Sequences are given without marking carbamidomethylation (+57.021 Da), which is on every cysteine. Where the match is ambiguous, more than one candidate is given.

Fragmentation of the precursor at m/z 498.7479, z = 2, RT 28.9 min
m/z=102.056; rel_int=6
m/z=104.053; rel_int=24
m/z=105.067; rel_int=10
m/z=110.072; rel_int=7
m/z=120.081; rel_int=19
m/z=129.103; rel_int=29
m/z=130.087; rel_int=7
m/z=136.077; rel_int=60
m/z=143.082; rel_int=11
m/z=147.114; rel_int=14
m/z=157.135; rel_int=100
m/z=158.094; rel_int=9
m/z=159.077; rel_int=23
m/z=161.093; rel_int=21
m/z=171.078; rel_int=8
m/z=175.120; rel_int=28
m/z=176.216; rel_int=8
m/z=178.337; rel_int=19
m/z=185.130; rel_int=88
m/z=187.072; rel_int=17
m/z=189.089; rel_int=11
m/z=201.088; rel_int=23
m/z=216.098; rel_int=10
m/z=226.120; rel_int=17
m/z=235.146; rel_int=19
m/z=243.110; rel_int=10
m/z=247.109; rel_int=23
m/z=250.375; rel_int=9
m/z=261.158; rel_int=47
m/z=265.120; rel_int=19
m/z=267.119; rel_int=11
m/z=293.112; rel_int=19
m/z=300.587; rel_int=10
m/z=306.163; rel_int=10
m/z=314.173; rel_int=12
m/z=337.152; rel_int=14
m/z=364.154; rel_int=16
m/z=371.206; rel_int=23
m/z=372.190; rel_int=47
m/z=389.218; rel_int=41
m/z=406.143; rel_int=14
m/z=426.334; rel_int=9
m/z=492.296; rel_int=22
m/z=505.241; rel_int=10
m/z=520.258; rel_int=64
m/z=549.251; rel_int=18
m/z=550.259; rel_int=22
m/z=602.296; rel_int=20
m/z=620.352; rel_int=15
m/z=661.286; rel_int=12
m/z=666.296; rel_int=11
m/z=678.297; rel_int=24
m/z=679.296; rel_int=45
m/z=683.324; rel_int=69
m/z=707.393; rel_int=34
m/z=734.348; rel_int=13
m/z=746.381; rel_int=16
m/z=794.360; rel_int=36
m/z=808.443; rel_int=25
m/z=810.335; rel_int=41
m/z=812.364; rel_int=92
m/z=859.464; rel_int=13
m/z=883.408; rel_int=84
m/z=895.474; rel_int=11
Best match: LAEYMQNK - 0.99
Theoretical neutral mass: 995.4746 Da
Cleavages seen: 7 of 7
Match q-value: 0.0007
Observed mass: 995.481 Da
Residues the ladder does not order: none
Annotation: y1 = 147.114 | y2 = 261.158 | y3 = 389.218 | y4 = 520.258 | y5 = 683.324 | y6 = 812.364 | y7 = 883.408 | b2 = 185.130 | b3 = 314.173 | y1-H2O = 129.103 | y1-NH3 = 130.087 | y3-H2O = 371.206 | y3-NH3 = 372.190 | y5-NH3 = 666.296 | y6-H2O = 794.360 | a2 = 157.135 | int. AE = 201.088 | int. QN = 243.110 | int. AEY = 364.154 | E immonium = 102.056 | M immonium = 104.053 | Y immonium = 136.077

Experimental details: Digestion: trypsin. Instrument: Orbitrap Fusion Lumos; fragmentation: HCD.